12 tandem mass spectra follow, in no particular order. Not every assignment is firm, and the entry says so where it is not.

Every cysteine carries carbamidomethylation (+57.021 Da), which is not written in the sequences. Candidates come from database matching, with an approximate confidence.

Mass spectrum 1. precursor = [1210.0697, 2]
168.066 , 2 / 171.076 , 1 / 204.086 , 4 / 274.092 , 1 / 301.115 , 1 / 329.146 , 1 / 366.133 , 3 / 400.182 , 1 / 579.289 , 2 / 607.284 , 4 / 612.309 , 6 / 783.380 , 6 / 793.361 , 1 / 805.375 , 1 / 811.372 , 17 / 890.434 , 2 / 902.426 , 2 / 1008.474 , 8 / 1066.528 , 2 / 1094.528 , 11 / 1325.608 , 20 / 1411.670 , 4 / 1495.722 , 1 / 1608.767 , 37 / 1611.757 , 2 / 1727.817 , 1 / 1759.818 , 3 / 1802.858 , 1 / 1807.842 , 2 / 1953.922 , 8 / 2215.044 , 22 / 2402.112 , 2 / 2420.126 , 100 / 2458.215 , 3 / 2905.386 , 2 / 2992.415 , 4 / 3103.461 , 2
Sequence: GFP[Oxidation]GLEGHP[Oxidation]GLP[Oxidation]GFP[Oxidation]GPEGPP[Oxidation]GP[Oxidation]R (confidence 15%) / GFP[Oxidation]GLEGHP[Oxidation]GLP[Oxidation]GFP[Oxidation]GPEGP[Oxidation]P[Oxidation]GPR (confidence 15%)
The peaks do not settle the modification site.
Fragment assignments for the first candidate:
y16+	1608.767
y22+	2215.044
y13+	1325.608
b8+	811.372
b11+	1094.528
y10+	1008.474
a8+	783.380
y6+	612.309
int. P[Oxidation]GLEGH	607.284
b14+	1411.670
a11+	1066.528
b18+	1807.842
b8-H2O+	793.361
int. P[Oxidation]G	171.076
y17-H2O+	1727.817
y15+	1495.722
y18+	1802.858

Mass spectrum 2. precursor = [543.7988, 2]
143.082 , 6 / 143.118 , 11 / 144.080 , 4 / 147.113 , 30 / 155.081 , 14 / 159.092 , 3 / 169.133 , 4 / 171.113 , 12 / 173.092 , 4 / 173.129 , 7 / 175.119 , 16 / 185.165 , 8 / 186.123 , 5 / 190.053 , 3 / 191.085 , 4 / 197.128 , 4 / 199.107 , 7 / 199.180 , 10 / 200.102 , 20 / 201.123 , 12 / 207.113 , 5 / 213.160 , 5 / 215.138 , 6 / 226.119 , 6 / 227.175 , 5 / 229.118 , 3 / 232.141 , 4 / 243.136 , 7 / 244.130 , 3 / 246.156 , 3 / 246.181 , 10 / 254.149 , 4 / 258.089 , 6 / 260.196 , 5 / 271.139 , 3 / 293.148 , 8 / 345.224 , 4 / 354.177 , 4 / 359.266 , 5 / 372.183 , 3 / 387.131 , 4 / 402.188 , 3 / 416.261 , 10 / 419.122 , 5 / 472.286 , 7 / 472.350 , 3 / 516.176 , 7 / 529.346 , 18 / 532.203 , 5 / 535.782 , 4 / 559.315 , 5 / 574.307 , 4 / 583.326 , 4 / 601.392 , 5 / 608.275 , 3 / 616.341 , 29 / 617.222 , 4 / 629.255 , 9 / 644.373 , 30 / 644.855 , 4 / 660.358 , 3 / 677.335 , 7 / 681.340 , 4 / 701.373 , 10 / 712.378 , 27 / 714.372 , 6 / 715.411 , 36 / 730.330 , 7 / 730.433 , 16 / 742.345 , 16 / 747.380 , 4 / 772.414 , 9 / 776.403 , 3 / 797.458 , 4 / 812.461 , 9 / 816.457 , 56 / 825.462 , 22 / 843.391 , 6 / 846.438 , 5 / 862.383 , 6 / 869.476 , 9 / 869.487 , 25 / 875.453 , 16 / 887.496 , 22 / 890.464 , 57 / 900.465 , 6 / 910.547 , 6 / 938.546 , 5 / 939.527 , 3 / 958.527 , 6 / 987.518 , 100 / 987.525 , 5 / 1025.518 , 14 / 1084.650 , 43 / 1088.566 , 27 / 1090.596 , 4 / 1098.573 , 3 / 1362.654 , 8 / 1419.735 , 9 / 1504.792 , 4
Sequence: GAAATADLALGR (confidence 99%)
Theoretical neutral mass: 1085.5829 Da | Cleavages seen: 10 of 11 | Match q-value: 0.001 | Cleavage: one end was not made by the enzyme | Stretches of unproven order: G1-A2
Fragment assignments:
y8+	816.457
y7+	715.411
y6+	644.373
y9-H2O+	869.487
y9+	887.496
b3+	200.102
y5+	529.346
y1+	175.119
y4+	416.261
y10+	958.527
int. AAT-H2O	226.119
y3+	345.224
y2+	232.141
b5-H2O+	354.177
b4+	271.139
int. AAT	244.130
b5+	372.183

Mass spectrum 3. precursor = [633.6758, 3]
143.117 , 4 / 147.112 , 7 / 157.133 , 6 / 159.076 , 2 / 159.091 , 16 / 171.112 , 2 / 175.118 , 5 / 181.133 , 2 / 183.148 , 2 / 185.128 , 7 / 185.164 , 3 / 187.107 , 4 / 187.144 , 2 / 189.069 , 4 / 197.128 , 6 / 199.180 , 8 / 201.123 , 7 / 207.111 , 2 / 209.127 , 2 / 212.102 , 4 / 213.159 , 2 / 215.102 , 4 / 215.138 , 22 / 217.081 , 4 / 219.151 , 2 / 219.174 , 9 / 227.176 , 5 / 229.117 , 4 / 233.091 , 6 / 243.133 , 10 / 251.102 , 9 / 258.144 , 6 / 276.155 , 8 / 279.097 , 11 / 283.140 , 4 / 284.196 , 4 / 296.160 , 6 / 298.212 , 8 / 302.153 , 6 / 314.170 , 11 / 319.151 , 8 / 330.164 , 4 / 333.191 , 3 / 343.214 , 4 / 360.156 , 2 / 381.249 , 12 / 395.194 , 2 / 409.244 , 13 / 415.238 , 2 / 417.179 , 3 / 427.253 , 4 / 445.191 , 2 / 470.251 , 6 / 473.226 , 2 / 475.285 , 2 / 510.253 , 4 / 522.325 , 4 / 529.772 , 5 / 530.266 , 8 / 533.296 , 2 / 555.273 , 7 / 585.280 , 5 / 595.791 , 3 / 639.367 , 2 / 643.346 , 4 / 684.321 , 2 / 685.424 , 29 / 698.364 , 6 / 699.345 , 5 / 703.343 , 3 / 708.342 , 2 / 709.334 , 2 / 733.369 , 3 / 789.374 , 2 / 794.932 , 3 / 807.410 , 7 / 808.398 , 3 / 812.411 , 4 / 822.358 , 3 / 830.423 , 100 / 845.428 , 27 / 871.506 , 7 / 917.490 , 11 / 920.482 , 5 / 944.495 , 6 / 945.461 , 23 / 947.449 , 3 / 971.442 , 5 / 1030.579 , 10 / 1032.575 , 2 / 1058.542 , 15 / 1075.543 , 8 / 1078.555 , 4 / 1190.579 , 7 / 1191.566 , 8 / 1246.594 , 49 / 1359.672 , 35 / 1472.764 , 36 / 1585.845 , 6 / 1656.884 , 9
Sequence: ELAILLGMLDPAEK[Methyl]DEK (confidence 75%) / ELAILLGMLDPAEKD[Methyl]EK (confidence 10%)
The peaks do not settle the modification site.
Fragment assignments for the first candidate:
y7+	830.423
y11+	1246.594
y13+	1472.764
y12+	1359.672
a2+	215.138
y9+	1058.542
b4-H2O+	409.244
b3+	314.170
b2+	243.133
y15+	1656.884
int. LAI	298.212
int. IL-CO	199.180
y2+	276.155
y1+	147.112
int. LD-CO	201.123
int. PAEK[Methyl]D	555.273
int. LA	185.128
int. LA-CO	157.133
int. LGM	302.153
b3-H2O+	296.160
y2-H2O+	258.144
y14+	1585.845
int. IL	227.176
y9++	529.772
b4+	427.253
b5-H2O+	522.325
int. LLG	284.196
y7-H2O+	812.411
int. GM	189.069
int. LG-CO	143.117
int. LD	229.117
int. GMLD	417.179
y6+	733.369
int. LG	171.112
int. MLD	360.156
int. PAEK[Methyl]DE	684.321
y4+	533.296
y8++	473.226
int. LLGM	415.238

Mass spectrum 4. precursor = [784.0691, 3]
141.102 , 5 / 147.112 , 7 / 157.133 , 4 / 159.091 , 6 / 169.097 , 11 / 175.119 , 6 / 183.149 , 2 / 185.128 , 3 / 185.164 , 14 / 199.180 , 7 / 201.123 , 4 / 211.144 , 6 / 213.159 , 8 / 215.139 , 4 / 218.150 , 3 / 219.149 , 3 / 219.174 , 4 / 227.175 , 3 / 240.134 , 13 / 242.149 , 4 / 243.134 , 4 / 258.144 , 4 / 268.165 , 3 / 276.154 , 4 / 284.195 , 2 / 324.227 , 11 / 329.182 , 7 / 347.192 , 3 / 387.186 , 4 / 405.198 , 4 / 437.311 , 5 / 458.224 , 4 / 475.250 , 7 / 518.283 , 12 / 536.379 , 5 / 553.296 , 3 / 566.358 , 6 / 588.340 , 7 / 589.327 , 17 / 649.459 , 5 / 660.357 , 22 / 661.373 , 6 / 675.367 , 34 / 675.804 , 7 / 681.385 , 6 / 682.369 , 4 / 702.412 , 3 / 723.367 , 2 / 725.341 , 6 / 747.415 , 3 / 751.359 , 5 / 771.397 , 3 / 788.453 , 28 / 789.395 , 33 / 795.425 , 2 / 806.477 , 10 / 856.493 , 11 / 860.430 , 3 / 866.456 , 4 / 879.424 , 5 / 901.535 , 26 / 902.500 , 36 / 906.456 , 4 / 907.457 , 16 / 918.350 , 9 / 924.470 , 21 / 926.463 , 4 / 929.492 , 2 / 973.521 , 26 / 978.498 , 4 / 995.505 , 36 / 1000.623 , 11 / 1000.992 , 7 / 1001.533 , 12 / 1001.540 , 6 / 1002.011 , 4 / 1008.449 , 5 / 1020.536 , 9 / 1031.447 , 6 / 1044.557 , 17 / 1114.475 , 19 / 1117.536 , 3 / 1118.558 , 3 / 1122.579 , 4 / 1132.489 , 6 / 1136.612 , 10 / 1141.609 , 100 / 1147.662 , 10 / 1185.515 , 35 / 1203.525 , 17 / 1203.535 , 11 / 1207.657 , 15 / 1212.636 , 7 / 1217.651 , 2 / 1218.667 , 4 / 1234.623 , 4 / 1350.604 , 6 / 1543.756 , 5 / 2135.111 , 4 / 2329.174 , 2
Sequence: N[Deamidated]NNEKDMALTAFVLISLQEAK (confidence 75%) / NN[Deamidated]NEKDMALTAFVLISLQEAK (confidence 15%)
The peaks do not settle the modification site.
Fragment assignments for the first candidate:
b11-H2O+	1185.515
y6+	675.367
y7+	788.453
y8+	901.535
b10-H2O+	1114.475
b11+	1203.535
y10+	1147.662
b8+	918.350
b12++	675.804
y3-H2O+	329.182
y5+	588.340
y1+	147.112
y4+	475.250
b9+	1031.447
b12+	1350.604
b10+	1132.489
b13++	725.341
y16-H2O++	866.456
y4-NH3+	458.224
y2-NH3+	201.123
y3+	347.192
y2+	218.150

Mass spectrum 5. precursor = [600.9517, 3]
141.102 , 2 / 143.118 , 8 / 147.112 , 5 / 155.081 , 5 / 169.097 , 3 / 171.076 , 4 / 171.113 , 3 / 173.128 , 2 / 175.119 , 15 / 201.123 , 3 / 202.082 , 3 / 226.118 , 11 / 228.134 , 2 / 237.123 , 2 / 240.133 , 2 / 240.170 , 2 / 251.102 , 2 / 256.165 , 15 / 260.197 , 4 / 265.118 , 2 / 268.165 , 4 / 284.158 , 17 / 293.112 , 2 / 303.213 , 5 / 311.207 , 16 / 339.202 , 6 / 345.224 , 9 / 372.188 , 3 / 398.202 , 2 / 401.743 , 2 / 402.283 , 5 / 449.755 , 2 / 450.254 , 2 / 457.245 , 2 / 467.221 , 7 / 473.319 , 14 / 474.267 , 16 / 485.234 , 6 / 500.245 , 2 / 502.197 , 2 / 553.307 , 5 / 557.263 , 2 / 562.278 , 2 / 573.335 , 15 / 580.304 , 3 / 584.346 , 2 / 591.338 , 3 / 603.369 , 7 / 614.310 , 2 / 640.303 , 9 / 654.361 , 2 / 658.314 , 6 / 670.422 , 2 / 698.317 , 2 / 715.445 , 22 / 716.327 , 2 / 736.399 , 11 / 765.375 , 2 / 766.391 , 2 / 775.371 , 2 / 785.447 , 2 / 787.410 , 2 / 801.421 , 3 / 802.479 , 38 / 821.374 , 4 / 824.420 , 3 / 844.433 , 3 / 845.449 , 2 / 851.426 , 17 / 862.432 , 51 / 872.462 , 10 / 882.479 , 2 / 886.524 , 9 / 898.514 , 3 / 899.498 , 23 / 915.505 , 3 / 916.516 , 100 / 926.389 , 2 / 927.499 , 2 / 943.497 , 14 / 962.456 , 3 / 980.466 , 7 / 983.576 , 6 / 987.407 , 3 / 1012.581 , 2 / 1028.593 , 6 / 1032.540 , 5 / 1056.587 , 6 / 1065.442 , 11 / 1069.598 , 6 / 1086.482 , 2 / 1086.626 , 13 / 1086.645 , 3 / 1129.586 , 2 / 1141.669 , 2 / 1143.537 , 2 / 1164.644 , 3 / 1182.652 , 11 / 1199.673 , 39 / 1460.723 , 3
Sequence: NK[Methyl]DQGTYEDYVEGLR (confidence 70%) / NKD[Methyl]QGTYEDYVEGLR (confidence 15%)
The peaks do not settle the modification site.
Fragment assignments for the first candidate:
y7+	851.426
y4+	474.267
y1+	175.119
y5+	573.335
y6+	736.399
b9+	1065.442
b6-H2O+	640.303
y3+	345.224
y8+	980.466
b6+	658.314
b7+	821.374
b3+	372.188
y8-H2O+	962.456
y9+	1143.537
b4+	500.245
b5+	557.263
b2-NH3+	240.133
y4-NH3+	457.245

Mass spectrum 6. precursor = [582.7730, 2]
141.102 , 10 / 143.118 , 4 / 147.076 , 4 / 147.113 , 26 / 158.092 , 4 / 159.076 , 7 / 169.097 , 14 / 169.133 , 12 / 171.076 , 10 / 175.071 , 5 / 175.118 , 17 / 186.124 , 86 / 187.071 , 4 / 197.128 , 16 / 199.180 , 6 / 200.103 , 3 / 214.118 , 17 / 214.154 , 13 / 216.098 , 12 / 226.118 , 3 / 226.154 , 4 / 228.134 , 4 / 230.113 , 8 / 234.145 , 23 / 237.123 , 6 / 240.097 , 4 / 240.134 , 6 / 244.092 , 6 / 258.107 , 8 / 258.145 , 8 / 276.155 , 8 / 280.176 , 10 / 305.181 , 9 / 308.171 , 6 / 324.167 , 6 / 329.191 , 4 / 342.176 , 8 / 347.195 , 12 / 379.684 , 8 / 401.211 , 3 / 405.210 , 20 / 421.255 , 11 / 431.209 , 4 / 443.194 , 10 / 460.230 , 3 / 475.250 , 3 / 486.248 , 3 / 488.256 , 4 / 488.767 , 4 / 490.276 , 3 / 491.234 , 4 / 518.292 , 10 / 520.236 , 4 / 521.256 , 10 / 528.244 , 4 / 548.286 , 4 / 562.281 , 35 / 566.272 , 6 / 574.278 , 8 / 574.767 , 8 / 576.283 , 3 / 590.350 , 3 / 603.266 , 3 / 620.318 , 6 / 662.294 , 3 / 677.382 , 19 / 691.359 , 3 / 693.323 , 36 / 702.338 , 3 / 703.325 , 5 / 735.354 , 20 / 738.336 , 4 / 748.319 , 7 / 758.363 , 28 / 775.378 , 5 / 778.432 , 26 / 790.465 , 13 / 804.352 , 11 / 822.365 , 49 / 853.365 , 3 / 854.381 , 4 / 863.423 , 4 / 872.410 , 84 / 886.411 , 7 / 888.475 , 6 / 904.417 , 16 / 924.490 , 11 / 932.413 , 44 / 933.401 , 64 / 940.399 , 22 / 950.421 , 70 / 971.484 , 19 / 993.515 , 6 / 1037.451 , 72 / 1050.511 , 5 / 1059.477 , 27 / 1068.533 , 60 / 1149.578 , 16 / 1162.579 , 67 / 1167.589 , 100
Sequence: NVQEMSQAEK with an M+1 precursor (confidence 99%)
Theoretical neutral mass: 1162.5288 Da | Cleavages seen: 8 of 9 | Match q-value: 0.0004 | Stretches of unproven order: N1-V2
Fragment assignments:
a2+	186.124
y8+	950.421
y8-NH3+	933.401
y7+	822.365
y8-H2O+	932.413
y6+	693.323
y5+	562.281
y1+	147.113
b2+	214.118
y3+	347.195
y7-H2O+	804.352
b3+	342.176
y2-H2O+	258.145
y2+	276.155
b3-H2O+	324.167
y4+	475.250

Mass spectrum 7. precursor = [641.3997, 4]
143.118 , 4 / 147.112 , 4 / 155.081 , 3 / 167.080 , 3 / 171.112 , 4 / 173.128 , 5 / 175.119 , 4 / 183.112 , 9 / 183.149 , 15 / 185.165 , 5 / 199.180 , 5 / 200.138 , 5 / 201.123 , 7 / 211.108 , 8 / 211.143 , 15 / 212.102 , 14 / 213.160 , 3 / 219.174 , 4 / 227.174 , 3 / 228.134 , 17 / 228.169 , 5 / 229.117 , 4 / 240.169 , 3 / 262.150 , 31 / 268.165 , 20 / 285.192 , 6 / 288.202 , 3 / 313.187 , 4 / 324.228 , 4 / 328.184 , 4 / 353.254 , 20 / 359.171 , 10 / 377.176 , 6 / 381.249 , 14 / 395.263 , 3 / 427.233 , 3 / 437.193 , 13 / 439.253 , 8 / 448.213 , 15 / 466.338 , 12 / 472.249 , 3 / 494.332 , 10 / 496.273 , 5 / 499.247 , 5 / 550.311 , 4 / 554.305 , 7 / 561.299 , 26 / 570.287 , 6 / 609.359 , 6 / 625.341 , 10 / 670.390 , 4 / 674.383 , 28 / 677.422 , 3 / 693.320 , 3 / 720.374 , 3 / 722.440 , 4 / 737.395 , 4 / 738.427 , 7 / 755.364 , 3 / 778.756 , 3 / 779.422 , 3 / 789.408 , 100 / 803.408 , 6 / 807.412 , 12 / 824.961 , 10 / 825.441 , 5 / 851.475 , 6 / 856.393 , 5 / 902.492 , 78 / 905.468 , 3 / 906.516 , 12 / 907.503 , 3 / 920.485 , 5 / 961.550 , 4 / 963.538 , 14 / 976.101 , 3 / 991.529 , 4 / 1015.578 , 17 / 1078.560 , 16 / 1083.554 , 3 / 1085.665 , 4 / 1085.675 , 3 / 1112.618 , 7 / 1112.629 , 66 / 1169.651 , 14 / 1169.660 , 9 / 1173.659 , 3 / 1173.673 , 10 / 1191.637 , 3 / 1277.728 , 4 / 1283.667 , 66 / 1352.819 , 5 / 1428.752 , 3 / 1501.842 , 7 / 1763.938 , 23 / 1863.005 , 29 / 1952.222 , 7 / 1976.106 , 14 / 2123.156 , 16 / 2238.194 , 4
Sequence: unidentified

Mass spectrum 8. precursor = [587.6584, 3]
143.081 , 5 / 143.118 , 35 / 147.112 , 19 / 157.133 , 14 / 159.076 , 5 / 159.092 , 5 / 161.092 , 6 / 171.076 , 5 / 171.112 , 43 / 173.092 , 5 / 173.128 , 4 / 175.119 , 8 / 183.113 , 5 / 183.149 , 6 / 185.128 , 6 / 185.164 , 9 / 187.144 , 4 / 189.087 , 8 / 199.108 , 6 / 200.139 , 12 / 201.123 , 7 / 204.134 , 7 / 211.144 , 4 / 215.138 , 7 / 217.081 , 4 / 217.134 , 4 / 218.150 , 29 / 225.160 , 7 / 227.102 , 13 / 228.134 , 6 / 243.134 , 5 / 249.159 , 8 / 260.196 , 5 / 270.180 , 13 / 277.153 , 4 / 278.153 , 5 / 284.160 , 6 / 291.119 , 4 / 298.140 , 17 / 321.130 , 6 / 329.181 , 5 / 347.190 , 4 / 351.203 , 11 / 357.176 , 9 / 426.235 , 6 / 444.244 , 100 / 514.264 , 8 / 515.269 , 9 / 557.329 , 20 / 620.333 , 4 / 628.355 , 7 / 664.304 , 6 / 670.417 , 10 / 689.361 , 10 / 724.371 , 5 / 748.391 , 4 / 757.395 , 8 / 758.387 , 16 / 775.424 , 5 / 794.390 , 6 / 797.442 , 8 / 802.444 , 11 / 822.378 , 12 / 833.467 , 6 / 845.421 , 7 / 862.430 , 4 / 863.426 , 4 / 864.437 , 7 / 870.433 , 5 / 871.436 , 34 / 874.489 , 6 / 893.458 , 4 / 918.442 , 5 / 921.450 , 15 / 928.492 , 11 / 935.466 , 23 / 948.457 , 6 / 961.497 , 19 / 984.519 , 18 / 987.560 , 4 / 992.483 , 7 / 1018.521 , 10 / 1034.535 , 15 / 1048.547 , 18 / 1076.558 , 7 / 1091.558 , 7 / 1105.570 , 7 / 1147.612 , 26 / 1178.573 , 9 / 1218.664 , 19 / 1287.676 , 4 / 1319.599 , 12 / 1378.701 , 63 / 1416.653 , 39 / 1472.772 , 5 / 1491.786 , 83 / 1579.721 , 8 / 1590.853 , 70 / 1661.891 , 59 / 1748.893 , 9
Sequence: VAVLCK[Methyl]ENYLLPEAK (confidence 90%)
Theoretical neutral mass: 1759.9542 Da | Cleavages seen: 13 of 14 | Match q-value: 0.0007 | Stretches of unproven order: E7-N8
Fragment assignments:
y4+	444.244
y12+	1491.786
y13+	1590.853
y11+	1378.701
y14+	1661.891
b2+	171.112
a2+	143.118
y2+	218.150
y5+	557.329
y1+	147.112
y10+	1218.664
int. PEA	298.140
int. PE	227.102
b3+	270.180
y2-H2O+	200.139
b8+	928.492
y6+	670.417
int. YL-CO	249.159
y9+	1076.558
y2-NH3+	201.123
b9+	1091.558
int. PE-CO	199.108
y4-H2O+	426.235
y7+	833.467
int. LP-CO	183.149
y3-H2O+	329.181
int. YL	277.153
y3+	347.190
int. LP	211.144

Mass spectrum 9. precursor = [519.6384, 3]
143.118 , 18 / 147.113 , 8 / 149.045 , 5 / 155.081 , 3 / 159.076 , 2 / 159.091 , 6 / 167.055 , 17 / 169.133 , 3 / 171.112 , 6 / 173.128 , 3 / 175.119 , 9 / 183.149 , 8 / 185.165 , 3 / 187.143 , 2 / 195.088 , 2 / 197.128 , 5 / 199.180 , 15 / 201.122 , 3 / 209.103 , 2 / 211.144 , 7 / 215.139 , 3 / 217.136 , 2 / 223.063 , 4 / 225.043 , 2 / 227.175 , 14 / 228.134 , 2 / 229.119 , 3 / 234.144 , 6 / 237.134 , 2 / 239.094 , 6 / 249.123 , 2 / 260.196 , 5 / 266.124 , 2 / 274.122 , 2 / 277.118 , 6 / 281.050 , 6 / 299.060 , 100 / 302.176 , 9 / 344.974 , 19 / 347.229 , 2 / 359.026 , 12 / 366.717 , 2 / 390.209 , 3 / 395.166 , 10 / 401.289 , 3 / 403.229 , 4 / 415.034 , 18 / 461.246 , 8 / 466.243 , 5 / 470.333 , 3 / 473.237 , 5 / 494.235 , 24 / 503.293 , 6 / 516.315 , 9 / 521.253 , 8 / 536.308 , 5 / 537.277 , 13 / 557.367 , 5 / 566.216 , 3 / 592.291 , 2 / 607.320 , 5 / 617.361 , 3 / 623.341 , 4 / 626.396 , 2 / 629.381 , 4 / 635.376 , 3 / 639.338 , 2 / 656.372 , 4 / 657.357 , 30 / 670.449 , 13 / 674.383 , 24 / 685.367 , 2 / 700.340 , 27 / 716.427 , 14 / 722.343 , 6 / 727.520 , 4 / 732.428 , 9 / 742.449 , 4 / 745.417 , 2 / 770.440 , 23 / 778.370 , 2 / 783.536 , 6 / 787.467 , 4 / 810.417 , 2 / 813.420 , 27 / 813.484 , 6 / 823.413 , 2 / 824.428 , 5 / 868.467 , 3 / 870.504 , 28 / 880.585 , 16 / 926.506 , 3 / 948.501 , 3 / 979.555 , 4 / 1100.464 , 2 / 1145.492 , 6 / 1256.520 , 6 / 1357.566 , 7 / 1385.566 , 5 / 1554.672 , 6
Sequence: K[Methyl]QSLGELIGTLNAAK (confidence 40%)
Fragment assignments:
b6+	657.357
y7+	674.383
b7+	770.440
y5+	516.315
y1+	147.113
a7+	742.449
y7-H2O+	656.372
y8+	787.467
y4+	403.229
y2-NH3+	201.122
y6+	617.361

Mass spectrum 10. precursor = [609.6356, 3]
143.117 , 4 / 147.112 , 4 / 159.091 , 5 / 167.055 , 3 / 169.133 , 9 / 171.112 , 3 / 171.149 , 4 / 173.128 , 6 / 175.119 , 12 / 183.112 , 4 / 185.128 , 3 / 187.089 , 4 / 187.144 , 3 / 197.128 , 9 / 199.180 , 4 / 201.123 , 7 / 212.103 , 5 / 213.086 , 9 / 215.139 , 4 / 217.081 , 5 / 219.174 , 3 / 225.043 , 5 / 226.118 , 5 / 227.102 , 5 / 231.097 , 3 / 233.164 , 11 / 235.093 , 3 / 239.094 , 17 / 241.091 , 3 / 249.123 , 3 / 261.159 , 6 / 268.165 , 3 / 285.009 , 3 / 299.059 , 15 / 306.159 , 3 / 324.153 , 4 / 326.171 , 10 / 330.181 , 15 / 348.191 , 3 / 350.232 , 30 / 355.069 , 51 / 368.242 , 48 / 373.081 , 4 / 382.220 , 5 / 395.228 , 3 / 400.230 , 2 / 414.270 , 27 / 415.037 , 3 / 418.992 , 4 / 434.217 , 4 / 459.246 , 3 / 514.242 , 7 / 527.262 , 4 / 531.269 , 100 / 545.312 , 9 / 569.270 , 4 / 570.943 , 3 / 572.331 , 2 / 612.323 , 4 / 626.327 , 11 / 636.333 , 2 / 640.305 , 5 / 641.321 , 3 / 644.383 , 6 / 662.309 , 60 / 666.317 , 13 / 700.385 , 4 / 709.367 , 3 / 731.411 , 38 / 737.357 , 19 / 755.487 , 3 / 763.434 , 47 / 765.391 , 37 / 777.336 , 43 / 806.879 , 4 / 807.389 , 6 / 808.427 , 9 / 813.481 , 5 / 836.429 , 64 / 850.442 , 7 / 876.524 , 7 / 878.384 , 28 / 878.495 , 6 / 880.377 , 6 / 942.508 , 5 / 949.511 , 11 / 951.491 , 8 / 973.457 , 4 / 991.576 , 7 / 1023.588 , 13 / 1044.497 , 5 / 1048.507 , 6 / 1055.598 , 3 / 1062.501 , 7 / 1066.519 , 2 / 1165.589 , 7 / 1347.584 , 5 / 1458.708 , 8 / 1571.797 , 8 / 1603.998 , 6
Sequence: VPPEWK[Formyl]ALTDMPQMR (confidence 85%)
Theoretical neutral mass: 1825.8855 Da | Cleavages seen: 10 of 14 | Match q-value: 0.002 | Stretches of unproven order: V1-P2, P3-K6
Fragment assignments:
y4+	531.269
b7+	836.429
y5+	662.309
y6+	777.336
b6+	765.391
y7+	878.384
int. PPEWK[Formyl]A	737.357
y1+	175.119
b8+	949.511
b2+	197.128
a2+	169.133
y4-NH3+	514.242
b10+	1165.589
y9+	1062.501
y9-H2O+	1044.497
b11-NH3++	640.305
W immonium	159.091
y3+	434.217
int. PEWK[Formyl]	569.270
y13-H2O++	806.879
int. PPE	324.153
y8-H2O+	973.457
y2+	306.159

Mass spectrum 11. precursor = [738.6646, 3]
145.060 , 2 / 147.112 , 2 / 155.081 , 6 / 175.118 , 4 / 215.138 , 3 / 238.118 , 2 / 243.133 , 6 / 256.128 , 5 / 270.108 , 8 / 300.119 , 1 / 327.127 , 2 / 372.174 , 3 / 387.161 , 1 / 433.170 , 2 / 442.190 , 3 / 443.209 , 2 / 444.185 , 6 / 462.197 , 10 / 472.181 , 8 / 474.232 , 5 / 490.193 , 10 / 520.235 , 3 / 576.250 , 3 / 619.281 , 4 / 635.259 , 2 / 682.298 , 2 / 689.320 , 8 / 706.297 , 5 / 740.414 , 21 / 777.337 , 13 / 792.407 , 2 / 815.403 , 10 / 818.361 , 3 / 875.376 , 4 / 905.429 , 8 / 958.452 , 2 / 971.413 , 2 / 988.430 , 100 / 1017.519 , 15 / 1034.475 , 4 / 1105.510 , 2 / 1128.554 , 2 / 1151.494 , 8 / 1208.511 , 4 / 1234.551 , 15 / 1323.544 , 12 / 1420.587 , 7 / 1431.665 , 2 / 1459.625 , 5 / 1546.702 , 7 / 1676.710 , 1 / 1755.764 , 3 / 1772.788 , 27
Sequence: ADPGTPEN[Deamidated]GNDQPQSDKESVK (confidence 85%)
Theoretical neutral mass: 2212.9720 Da | Cleavages seen: 6 of 20 | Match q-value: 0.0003 | Stretches of unproven order: A1-T5, P6-E7, G9-Q12, P13-Q14, S15-V20
Fragment assignments:
y16+	1772.788
y9+	1017.519
y14+	1546.702
a3+	256.128
y16-NH3+	1755.764
b5+	442.190
y1+	147.112
y13+	1431.665
y7+	792.407
y10-NH3+	1128.554

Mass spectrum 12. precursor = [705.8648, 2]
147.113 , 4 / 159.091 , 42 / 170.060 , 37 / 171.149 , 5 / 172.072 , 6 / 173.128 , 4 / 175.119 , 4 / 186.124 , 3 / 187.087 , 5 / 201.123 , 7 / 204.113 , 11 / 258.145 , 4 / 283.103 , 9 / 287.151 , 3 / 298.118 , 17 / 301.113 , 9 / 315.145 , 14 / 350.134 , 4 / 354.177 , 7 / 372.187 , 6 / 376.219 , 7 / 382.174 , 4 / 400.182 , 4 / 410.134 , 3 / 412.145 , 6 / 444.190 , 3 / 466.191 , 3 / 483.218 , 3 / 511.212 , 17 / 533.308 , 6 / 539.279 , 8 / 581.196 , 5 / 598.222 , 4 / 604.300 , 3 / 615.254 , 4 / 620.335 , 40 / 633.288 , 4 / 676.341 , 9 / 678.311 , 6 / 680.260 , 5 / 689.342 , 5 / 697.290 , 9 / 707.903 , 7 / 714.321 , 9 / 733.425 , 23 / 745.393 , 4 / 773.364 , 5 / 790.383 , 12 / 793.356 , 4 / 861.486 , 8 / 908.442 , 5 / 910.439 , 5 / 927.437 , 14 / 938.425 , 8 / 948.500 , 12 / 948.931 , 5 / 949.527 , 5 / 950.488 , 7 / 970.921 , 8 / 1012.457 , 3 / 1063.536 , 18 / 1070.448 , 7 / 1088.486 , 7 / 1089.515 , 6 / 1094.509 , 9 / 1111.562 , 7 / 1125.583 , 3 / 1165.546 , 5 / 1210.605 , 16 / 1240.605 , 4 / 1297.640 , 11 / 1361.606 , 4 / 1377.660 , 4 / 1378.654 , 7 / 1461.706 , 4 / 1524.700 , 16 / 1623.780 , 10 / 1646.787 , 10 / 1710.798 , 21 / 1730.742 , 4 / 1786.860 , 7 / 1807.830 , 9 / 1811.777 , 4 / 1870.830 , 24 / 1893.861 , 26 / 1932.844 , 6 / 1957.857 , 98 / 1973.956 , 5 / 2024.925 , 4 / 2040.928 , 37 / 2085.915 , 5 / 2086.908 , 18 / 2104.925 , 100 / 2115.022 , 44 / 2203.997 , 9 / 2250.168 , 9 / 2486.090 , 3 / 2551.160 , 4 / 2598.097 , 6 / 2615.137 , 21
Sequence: ISFDSQISTTK[Formyl]R (confidence 40%)
Fragment assignments:
y5+	620.335
y6+	733.425
y9+	1063.536
y10+	1210.605
y8+	948.500
y11+	1297.640
y7+	861.486
b2+	201.123
b6+	678.311
y4+	533.308
y1+	175.119
a2+	173.128

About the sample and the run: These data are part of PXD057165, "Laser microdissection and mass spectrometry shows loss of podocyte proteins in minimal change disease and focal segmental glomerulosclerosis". Sampled organism(s): Homo sapiens. The proteins underwent trypsin digestion. Spectra from Q Exactive.